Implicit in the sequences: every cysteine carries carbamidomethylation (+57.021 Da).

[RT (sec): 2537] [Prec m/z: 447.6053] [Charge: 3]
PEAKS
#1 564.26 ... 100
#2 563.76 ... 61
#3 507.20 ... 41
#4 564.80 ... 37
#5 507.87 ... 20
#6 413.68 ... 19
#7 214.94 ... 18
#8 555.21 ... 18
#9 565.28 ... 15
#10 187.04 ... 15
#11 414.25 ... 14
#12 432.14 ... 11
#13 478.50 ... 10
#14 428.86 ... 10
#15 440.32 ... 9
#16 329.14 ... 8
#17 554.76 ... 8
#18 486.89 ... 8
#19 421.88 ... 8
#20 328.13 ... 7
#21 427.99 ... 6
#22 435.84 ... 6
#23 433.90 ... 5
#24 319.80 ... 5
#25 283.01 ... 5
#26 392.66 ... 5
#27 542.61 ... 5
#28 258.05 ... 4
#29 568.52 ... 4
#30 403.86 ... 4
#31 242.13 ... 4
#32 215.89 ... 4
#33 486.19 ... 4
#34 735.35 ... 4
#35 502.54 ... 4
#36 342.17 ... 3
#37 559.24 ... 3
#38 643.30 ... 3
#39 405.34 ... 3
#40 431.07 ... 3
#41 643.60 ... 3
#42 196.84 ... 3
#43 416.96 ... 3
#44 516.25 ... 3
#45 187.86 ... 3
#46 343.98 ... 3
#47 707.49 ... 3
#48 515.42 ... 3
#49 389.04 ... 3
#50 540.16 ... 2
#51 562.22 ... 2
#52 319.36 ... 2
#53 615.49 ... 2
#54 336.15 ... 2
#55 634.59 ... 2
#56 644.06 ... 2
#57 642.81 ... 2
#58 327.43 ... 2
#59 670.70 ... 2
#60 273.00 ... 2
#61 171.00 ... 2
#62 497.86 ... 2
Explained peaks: 187.04 [a2] | 214.94 [b2] | 328.13 [b3] | 329.14 [y3-H2O] | 413.68 [b8++] | 486.19 [b5] | 507.20 [y10++] | 515.42 [y5] | 554.76 [y11-H2O++] | 564.26 [y11++]
Peptide candidates: {"TLLGTALRPAATR": "high"}
Modifications: none
Elemental formula: C58H105N19O17
Monoisotopic mass: 1339.7936 Da
Matched intensity: 39%
Cleavages seen: 4 of 12
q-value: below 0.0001
Species: Escherichia coli
Order taken from the database: T1-L2, G4-T5, A6-R8, P9-R13

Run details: The sample is from Escherichia coli. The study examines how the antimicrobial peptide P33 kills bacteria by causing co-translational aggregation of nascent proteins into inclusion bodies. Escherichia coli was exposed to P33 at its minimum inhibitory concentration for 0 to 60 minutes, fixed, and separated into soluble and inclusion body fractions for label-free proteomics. Experimental condition: material: cells. Peptides were generated by digestion with trypsin. The mass spectrometer was LTQ Orbitrap Elite. Low-resolution MS/MS; allow 0.5 m/z on fragment masses.